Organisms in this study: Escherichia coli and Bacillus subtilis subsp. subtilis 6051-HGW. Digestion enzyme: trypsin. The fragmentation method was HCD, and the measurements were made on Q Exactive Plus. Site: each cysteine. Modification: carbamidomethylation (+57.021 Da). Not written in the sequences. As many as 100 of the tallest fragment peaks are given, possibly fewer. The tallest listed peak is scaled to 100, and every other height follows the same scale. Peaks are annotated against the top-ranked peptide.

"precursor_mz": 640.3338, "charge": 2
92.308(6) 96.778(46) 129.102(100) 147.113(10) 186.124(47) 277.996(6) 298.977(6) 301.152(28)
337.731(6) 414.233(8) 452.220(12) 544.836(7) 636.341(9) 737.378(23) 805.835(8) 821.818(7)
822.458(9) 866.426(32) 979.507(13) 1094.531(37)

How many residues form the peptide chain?
12 amino acid residues.

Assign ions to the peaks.
147.113,y1
452.220,y4
636.341,y6
737.378,y7
866.426,y8
979.507,y9
1094.531,y10
186.124,b2
301.152,b3
414.233,b4
129.102,y1-H2O

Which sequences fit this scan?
{"GKDIETALSMSK": "99%"}

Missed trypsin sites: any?
n = 1; after K2.

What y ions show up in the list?
y1, y4, y6, y7, y8, y9 and y10.